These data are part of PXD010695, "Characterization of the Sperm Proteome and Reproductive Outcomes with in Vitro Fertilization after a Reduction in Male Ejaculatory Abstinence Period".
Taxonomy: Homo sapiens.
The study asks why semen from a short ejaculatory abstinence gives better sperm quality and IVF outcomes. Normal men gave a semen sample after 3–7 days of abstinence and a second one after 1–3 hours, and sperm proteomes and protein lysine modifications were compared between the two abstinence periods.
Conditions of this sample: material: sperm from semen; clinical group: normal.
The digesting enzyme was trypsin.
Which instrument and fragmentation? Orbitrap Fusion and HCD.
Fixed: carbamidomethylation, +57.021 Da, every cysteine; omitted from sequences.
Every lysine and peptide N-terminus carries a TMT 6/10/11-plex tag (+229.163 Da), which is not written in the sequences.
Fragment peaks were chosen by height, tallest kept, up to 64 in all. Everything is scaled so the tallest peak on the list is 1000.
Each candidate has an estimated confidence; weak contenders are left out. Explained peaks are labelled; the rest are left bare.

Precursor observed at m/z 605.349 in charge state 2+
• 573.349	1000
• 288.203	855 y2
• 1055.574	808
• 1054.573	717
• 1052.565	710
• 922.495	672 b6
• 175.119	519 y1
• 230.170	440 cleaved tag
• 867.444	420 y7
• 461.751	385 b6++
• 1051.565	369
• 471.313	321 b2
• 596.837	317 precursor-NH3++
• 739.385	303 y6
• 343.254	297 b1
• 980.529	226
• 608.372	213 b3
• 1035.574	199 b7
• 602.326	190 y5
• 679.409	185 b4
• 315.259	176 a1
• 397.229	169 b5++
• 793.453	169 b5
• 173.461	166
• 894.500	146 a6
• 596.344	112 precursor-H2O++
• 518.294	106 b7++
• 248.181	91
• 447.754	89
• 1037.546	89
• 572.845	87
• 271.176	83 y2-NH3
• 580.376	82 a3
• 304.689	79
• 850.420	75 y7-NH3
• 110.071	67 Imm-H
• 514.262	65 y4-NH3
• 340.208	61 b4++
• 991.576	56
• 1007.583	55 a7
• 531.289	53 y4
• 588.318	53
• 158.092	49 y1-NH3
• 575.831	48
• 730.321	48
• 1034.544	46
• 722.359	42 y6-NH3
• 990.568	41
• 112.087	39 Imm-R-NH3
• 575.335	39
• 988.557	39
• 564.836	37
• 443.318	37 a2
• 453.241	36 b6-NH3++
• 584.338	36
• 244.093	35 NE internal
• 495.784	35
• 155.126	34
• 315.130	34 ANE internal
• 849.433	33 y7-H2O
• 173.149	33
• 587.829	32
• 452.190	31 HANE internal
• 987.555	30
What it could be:
* LQHANELR	0.99
Elemental formula: C49[13C]4H89N16[15N]O15
Protein: Cilia- and flagella-associated protein 45 (CFAP45, Q9UL16)
Organism: Homo sapiens
Neutral mass: 1208.683 Da
Order not fixed by the main ion series: none